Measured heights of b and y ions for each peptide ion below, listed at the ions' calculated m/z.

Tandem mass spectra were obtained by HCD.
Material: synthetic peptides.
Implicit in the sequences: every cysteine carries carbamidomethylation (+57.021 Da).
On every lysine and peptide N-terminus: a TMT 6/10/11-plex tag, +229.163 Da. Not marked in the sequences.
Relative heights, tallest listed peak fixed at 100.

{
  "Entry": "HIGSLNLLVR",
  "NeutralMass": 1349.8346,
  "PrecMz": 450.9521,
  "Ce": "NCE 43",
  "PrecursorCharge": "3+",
  "productMz": [175.119,184.118,240.660,269.171,274.187,312.687,367.229,387.271,480.313,500.355,537.335,614.398,624.367,814.515,871.536],
  "abundance": [37.0,8.0,3.0,9.0,11.0,5.0,100.0,17.0,13.0,8.0,13.0,22.0,12.0,2.0,4.0],
  "annotation": ["y1","b1(2+)","b2(2+)","b3(2+)","y2","b4(2+)","b1","y3","b2","y4","b3","y5","b4","y7","y8"]
}

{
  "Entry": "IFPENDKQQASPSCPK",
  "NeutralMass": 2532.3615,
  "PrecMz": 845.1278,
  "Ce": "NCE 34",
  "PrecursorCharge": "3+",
  "productMz": [343.254,376.276,409.226,452.742,473.328,490.323,633.359,651.877,715.906,716.418,720.391,779.935,794.948,815.454,817.444,830.461,852.461,858.970,904.476,909.483,945.488,951.012,975.513,1022.530,1031.027,1096.065,1103.572],
  "abundance": [100.0,14.0,6.0,3.0,82.0,82.0,19.0,17.0,27.0,31.0,11.0,37.0,73.0,41.0,86.0,9.0,7.0,52.0,33.0,11.0,33.0,4.0,21.0,49.0,9.0,37.0,8.0],
  "annotation": ["b1","y1","y5(2+)","y6(2+)","y2","b2","y3","b7(2+)","b8(2+)","b4","y4","b9(2+)","y10(2+)","b10(2+)","y5","b5","y11(2+)","b11(2+)","y6","y12(2+)","b6","b13(2+)","y7","y14(2+)","b14(2+)","y15(2+)","y8"]
}

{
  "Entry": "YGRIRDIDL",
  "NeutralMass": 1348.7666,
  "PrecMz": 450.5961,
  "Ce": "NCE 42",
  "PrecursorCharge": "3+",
  "productMz": [132.102,247.129,303.682,360.213,393.234,438.274,450.255,479.277,495.788,552.330,631.341,744.425,957.548],
  "abundance": [100.0,41.2,100.0,29.4,58.8,11.8,41.2,23.5,94.1,11.8,29.4,17.7,11.8],
  "annotation": ["y1","y2","b3(2+)","y3","b1","b5(2+)","b2","y8(2+)","b6(2+)","b7(2+)","y5","y6","y8"]
}

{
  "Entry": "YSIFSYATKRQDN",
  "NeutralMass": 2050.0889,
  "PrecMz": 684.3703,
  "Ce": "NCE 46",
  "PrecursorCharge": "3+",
  "productMz": [133.061,393.234,480.266,495.780,531.299,532.247,593.350,656.346,729.881,740.418,786.423,827.450,829.939,990.513,1061.590,1162.598,1224.653,1311.685,1458.754],
  "abundance": [3.0,55.0,100.0,2.0,2.0,10.0,67.0,3.0,2.0,36.0,2.0,27.0,2.0,8.0,7.0,3.0,2.0,3.0,3.0],
  "annotation": ["y1","b1","b2","y6(2+)","y7(2+)","y4","b3","y9(2+)","y10(2+)","b4","y11(2+)","b5","y12(2+)","b6","y7","b8","y8","y9","y10"]
}

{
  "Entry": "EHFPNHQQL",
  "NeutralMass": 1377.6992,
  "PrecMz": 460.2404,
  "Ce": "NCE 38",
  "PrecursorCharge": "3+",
  "productMz": [132.102,248.639,322.174,359.213,370.700,427.722,496.272,525.278,560.280,639.321,643.340,736.374,854.436],
  "abundance": [6.0,16.0,5.0,52.0,1.0,7.0,100.0,3.0,5.0,1.0,21.0,3.0,11.0],
  "annotation": ["y1","b2(2+)","b3(2+)","b1","b4(2+)","b5(2+)","b2","y4","b7(2+)","y5","b3","y6","b5"]
}

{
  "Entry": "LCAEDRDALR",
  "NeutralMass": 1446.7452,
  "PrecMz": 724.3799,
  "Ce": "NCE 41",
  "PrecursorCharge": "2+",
  "productMz": [175.119,288.203,343.254,359.240,474.267,487.750,503.285,545.263,574.322,580.782,630.368,637.324,703.365,818.392,974.493,1089.520],
  "abundance": [100.0,7.0,39.0,98.0,56.0,4.0,34.0,28.0,22.0,12.0,39.0,19.0,57.0,68.0,5.0,38.0],
  "annotation": ["y1","y2","b1","y3","y4","b6(2+)","b2","b7(2+)","b3","b8(2+)","y5","b9(2+)","b4","b5","b6","b7"]
}

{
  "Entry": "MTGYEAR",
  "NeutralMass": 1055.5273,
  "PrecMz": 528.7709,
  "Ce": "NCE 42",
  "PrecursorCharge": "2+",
  "productMz": [175.119,246.156,361.211,375.199,462.258,519.280,595.283,682.343,696.331,811.386],
  "abundance": [87.0,100.0,25.0,3.0,12.0,50.0,8.0,45.0,16.0,41.0],
  "annotation": ["y1","y2","b1","y3","b2","b3","y5","b4","y6","b5"]
}

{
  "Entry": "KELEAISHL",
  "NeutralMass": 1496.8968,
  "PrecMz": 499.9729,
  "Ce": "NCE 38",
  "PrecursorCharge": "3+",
  "productMz": [132.102,269.161,294.218,356.193,358.739,415.281,479.802,515.321,571.863,615.379,958.597,1029.635],
  "abundance": [2.0,20.0,2.0,7.0,8.0,7.0,53.0,100.0,49.0,53.0,2.0,4.0],
  "annotation": ["y1","y2","b1(2+)","y3","b2(2+)","b3(2+)","b4(2+)","b5(2+)","b6(2+)","b7(2+)","b4","b5"]
}

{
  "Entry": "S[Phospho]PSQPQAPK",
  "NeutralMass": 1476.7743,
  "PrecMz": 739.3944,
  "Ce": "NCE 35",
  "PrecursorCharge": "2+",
  "productMz": [376.276,385.242,397.169,473.328,541.314,544.366,672.424,709.312,769.477,897.536,934.423,984.568,1005.460,1081.620],
  "abundance": [10.0,4.0,74.0,100.0,4.0,24.0,5.0,18.0,85.0,4.0,4.0,2.0,6.0,33.0],
  "annotation": ["y1","y5(2+)","b1","y2","y8(2+)","y3","y4","b4","y5","y6","b6","y7","b7","y8"]
}

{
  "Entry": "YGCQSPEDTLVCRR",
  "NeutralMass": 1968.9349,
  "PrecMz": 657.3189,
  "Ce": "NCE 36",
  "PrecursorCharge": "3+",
  "productMz": [166.114,175.119,246.129,295.663,331.220,352.205,393.234,402.729,450.255,460.243,491.251,573.290,590.319,610.286,616.806,680.836,703.403,738.344,760.851,789.362,804.451,825.376,898.419,919.478,1051.472,1145.573,1166.499,1267.546,1380.630],
  "abundance": [2.0,29.0,2.0,4.0,2.0,5.0,10.0,100.0,12.0,20.0,4.0,34.0,4.0,26.0,6.0,2.0,2.0,29.0,3.0,15.0,10.0,40.0,14.0,3.0,8.0,4.0,28.0,3.0,1.0],
  "annotation": ["y2(2+)","y1","y3(2+)","y4(2+)","y2","y5(2+)","b1","y6(2+)","b2","y7(2+)","y3","y9(2+)","y4","b3","y10(2+)","y11(2+)","y5","b4","y12(2+)","y13(2+)","y6","b5","b13(2+)","y7","b7","y9","b8","b9","b10"]
}

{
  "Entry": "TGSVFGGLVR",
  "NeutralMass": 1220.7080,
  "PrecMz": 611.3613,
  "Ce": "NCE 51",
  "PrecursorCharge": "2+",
  "productMz": [175.119,274.187,331.218,387.271,388.239,444.293,475.271,501.314,574.340,648.383,721.408,747.451,778.430,834.483,835.451,891.505],
  "abundance": [100.0,8.0,16.0,3.0,16.0,5.0,73.0,10.0,57.0,6.0,17.0,3.0,28.0,2.0,20.0,4.0],
  "annotation": ["y1","y2","b1","y3","b2","y4","b3","y5","b4","y6","b5","y7","b6","y8","b7","y9"]
}